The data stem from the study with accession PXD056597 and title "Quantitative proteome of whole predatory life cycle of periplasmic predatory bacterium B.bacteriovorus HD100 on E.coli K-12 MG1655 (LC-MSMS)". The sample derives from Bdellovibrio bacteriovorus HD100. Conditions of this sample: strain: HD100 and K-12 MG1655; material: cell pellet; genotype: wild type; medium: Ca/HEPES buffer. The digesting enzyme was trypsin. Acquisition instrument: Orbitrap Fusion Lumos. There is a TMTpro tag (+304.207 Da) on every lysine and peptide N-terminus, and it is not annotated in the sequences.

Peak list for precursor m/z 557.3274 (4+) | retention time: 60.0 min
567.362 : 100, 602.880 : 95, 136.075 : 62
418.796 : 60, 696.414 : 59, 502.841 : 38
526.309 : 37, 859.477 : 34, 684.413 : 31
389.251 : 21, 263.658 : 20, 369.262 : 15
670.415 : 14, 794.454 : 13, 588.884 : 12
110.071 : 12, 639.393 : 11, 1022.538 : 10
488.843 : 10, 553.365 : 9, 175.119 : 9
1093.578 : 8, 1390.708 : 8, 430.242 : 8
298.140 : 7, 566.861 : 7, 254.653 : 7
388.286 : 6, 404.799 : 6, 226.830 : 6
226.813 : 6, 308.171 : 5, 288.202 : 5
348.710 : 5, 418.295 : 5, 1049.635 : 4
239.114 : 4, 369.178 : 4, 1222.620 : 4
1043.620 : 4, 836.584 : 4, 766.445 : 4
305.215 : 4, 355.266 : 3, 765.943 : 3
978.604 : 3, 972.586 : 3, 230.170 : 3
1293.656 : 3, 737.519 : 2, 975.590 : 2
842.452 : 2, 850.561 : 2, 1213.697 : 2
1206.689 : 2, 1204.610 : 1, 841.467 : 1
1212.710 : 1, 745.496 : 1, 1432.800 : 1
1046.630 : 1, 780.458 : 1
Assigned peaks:
  175.119 y1
  288.202 y2
  389.251 y3
  526.309 y4
  263.658 y4++
  639.393 y5
  696.414 y6
  348.710 y6++
  859.477 y7
  430.242 y7++
  1022.538 y8
  1093.578 y9
  1222.620 y10
  1293.656 y11
  1390.708 y12
  737.519 b1
  369.262 b1++
  836.584 b2
  418.796 b2++
  502.841 b4++
  567.362 b5++
  602.880 b6++
  684.413 b7++
  765.943 b8++
  794.454 b9++
  254.653 y4-H2O++
  841.467 y7-H2O
  842.452 y7-NH3
  1204.610 y10-H2O
  239.114 HT internal
  298.140 PAE internal
  308.171 GIH internal
  369.178 PAEA internal
  110.071 immonium H
  136.075 immonium Y
  305.215 tag ion
  766.445 b8++ M+1
Peptide matches:
1. KVPAEAYYGIHTLR, 99%
Modified residues: only the fixed ones
Elemental formula: C91[13C]14H166N22[15N]4O26
Calculated mass: 2225.2818 Da
Matched intensity: 86%
Cleavages seen: 13 of 13
Neutral mass: 2225.280 Da
Order taken from the database: none